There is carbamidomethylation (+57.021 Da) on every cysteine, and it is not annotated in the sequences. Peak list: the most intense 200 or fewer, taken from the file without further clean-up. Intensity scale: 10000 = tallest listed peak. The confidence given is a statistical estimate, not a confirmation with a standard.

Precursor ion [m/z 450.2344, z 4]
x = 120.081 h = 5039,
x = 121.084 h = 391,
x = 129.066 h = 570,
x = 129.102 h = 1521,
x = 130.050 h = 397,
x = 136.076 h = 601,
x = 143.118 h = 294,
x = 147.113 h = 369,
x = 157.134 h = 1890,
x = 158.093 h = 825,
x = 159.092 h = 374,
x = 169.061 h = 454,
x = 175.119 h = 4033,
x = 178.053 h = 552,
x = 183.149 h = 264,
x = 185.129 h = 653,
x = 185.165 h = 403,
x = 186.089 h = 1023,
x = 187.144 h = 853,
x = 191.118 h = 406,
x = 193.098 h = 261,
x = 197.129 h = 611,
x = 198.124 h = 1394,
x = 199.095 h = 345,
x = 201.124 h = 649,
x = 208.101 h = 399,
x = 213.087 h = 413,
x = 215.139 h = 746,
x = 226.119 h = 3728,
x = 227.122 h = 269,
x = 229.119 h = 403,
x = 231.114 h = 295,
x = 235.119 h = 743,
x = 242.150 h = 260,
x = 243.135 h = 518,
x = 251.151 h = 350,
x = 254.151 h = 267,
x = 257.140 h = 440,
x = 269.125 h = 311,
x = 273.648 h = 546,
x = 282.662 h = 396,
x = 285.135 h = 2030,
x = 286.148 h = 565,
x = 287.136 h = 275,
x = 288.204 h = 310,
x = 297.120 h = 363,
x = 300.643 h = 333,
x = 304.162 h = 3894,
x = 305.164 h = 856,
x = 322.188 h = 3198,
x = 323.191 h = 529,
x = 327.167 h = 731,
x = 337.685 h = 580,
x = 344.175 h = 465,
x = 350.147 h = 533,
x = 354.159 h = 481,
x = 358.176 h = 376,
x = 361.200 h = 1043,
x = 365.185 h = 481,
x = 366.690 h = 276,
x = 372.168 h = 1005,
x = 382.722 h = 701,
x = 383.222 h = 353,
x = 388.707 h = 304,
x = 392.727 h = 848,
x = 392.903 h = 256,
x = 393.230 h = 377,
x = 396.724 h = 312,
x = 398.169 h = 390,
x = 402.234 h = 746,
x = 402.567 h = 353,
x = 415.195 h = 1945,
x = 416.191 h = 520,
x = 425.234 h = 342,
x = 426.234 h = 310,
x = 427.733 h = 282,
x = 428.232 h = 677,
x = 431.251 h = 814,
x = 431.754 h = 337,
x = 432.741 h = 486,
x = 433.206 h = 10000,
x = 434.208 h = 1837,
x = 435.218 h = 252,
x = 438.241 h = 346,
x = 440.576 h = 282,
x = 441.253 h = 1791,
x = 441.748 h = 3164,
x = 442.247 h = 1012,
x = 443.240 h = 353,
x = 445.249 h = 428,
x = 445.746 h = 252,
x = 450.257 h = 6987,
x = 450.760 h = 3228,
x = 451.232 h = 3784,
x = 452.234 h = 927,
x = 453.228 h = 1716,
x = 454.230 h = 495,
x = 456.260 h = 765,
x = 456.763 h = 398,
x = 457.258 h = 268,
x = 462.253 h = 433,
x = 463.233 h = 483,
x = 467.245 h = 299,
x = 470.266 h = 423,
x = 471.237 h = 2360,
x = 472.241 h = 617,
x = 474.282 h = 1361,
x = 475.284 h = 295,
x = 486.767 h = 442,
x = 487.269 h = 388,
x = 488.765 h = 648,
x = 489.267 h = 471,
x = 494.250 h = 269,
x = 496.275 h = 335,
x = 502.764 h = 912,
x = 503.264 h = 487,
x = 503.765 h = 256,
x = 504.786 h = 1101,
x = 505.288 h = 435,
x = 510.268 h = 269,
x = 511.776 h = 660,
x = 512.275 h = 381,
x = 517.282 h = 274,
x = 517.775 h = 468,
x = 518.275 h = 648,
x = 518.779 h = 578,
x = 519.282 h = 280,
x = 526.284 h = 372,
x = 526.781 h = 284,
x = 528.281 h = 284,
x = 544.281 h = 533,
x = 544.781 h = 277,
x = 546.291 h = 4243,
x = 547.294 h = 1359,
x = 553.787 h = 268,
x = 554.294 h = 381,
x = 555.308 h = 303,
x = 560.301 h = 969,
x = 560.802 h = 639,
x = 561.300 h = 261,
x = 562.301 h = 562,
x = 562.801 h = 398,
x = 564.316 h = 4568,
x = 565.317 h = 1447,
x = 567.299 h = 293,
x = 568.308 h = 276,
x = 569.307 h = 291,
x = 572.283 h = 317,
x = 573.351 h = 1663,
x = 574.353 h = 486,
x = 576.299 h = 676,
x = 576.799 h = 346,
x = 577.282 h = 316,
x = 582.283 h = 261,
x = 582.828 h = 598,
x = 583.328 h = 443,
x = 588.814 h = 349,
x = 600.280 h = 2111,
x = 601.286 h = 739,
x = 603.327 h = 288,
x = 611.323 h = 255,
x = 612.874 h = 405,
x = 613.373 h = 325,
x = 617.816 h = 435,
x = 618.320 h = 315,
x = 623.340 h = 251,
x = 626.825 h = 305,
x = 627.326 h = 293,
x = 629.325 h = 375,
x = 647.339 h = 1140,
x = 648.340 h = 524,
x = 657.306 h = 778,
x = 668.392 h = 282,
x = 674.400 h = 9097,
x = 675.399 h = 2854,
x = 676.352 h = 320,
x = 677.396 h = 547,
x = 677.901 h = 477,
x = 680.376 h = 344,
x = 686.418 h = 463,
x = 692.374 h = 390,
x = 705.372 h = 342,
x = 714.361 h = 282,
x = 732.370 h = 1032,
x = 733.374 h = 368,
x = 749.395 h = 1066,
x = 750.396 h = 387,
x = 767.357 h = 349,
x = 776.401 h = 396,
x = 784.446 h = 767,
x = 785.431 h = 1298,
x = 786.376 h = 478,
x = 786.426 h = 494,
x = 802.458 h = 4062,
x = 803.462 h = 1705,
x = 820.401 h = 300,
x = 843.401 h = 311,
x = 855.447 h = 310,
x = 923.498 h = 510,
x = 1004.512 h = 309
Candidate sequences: {"DPHLNKDLAFTLEER": 0.99}
PTMs: none; Formula: C79H124N22O26; Error: +1.5 ppm; Matched intensity: 26%; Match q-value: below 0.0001; Neutral mass: 1796.908 Da; Order not fixed by the main ion series: D1-P2
Fragment annotation: imm. F at 120.081, imm. F M+1 at 121.084, y1-NH3 at 158.093, y1 at 175.119, y3-H2O^2+ at 208.101, b2 at 213.087, y4^2+ at 273.648, y2-NH3 at 287.136, y2 at 304.162, y2 M+1 at 305.164, b3 at 350.147, internal NKD at 358.176, y6-H2O^2+ at 388.707, y3-H2O at 415.195, y3 at 433.206, y3 M+1 at 434.208, b4 at 463.233, b8^2+ at 467.245, b9-NH3^2+ at 494.250, b9^2+ at 502.764, b9^2+ M+1 at 503.264, b9^2+ M+2 at 503.765, y4-H2O at 528.281, y4 at 546.291, y4 M+1 at 547.294, b10-H2O^2+ at 567.299, b10^2+ at 576.299, b10^2+ M+1 at 576.799, y10^2+ at 611.323, b11-H2O^2+ at 617.816, b11-H2O^2+ M+1 at 618.320, b11^2+ at 626.825, b11^2+ M+1 at 627.326, y5-H2O at 629.325, y5 at 647.339, y5 M+1 at 648.340, b6 at 705.372, y6-H2O at 776.401, b7 at 820.401, b9 at 1004.512
Probable co-eluting peptide: HFSVEGQLEFR (3+), giving b2 at 285.135, y2 at 322.188, b3 at 372.168, y3 at 451.232, b4 at 471.237, y4 at 564.316, b5 at 600.280, b6 at 657.306, y5 at 692.374, y6 at 749.395

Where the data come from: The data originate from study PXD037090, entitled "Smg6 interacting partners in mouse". The sample originates from Mus musculus. Peptides were produced with trypsin as the protease. For these measurements the instrument was LTQ Orbitrap Elite and fragmentation was done by HCD.